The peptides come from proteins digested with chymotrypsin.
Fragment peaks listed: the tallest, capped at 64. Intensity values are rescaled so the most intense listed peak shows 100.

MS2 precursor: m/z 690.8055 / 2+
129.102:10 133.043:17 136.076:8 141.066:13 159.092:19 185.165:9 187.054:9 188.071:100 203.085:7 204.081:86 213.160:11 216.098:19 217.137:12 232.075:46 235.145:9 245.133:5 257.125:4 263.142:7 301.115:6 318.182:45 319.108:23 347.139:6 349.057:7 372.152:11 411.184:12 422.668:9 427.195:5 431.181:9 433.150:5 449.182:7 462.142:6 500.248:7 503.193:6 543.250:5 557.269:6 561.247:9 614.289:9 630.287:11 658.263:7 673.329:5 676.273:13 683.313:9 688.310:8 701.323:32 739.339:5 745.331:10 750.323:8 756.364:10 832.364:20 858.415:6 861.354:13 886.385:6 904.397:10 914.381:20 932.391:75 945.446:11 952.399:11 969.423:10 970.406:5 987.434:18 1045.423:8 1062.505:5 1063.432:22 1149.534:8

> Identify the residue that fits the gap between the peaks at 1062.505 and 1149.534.
Subtraction gives 87.029, which matches the residue mass of serine (S) (87.032).

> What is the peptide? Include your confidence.
1) C(cam)ASGGKDGQAMLW, probability 99%

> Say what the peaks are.
  204.081 a2
  932.391 b10
  232.075 b2
  318.182 y2
  319.108 b3
  1063.432 b11
  914.381 b10-18
  159.092 W immonium
  216.098 ASG internal
  133.043 a1
  676.273 b7
  861.354 b9
  217.137 ML-28 internal
  372.152 DGQA internal
  904.397 a10
  422.668 b9-17^2
  431.181 b9^2
  561.247 b6
  1045.423 b11-18
  1149.534 y11
  688.310 y6-17
  658.263 b7-18
  203.085 AM internal
  301.115 DGQ internal
  433.150 b5
  245.133 ML internal
  1062.505 y10
  257.125 GQA internal

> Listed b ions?
b2, b3, b5, b6, b7, b9, b10 and b11.

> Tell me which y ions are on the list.
y2, y10 and y11.

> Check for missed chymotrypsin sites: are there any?
1 altogether: after L12.